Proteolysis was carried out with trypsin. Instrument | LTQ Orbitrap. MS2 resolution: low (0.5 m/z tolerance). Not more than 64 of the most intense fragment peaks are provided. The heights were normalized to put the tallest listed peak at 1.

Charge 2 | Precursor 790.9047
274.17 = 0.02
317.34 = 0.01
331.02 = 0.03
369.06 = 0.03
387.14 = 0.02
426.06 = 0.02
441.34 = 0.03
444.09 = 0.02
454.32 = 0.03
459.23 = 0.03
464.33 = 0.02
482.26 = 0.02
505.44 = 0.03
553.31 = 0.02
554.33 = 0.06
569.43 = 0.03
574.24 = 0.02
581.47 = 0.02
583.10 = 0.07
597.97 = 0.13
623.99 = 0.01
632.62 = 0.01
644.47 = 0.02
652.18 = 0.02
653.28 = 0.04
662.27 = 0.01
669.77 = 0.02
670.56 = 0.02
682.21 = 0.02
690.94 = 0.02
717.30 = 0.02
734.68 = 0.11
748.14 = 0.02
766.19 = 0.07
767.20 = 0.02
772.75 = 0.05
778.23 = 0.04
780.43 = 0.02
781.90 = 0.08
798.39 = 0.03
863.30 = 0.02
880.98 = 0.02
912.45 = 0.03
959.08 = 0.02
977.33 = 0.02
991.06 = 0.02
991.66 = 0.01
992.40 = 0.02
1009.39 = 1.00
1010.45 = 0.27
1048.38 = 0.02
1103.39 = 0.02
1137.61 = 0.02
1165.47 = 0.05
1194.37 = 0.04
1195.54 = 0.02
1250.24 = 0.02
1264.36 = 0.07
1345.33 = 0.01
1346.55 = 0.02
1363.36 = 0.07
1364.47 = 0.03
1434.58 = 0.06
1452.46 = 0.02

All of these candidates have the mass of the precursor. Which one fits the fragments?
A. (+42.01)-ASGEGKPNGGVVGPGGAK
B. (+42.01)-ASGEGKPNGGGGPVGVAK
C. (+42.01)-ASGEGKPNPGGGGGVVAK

C, i.e. (+42.01)-ASGEGKPNPGGGGGVVAK. b and y ions matched to peaks: 17 for A, 21 for B and 24 for C.

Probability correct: 99%
Fragment assignments:
mz,ion
369.06,b4-H2O
387.14,b4
426.06,b5-H2O
505.44,y12^2+
554.33,b6-H2O
597.97,y14^2+
690.94,y16^2+
734.68,y17^2+
766.19,b8-NH3
767.20,b8-NH3 isotope
781.90,parent-H2O^2+
798.39,y10
912.45,y11
1009.39,y12
1010.45,y12 isotope
1165.47,b14
1194.37,y14
1195.54,y14 isotope
1264.36,b15
1434.58,b17